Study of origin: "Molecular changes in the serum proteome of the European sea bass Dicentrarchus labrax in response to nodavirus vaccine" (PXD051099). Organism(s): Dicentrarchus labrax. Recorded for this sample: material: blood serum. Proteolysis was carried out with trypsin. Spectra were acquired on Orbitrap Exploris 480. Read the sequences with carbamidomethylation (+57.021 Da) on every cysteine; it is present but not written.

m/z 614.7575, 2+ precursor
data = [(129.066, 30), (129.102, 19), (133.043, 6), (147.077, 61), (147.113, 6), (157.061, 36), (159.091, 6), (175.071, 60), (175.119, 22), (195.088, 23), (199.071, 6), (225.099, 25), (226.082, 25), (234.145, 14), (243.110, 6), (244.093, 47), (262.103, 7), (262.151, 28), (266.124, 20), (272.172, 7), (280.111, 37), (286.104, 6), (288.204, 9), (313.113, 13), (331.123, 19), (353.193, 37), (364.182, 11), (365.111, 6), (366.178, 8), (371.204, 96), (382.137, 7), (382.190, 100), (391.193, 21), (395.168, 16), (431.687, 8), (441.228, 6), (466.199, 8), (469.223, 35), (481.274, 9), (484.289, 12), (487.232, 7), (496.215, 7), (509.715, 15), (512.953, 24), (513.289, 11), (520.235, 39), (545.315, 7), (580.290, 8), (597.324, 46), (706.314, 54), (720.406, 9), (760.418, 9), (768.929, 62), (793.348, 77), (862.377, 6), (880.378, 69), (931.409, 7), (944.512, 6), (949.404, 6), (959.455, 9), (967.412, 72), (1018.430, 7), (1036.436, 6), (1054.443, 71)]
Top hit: SSSSSSWEESR - 0.99
Mods: none
Elemental formula: C48H73N15O23
Calculated monoisotopic mass: 1227.5004 Da
Error: +0.1 ppm
Intensity explained: 46%
Order taken from the database: none
Annotated peaks: {"175.119": "y1", "262.151": "y2", "391.193": "y3", "520.235": "y4", "706.314": "y5", "793.348": "y6", "880.378": "y7", "967.412": "y8", "1054.443": "y9", "175.071": "b2", "262.103": "b3", "862.377": "y7-H2O", "431.687": "y7-H2O++", "949.404": "y8-H2O", "1036.436": "y9-H2O", "157.061": "b2-H2O", "244.093": "b3-H2O", "331.123": "b4-H2O", "147.077": "a2", "159.091": "immonium W"}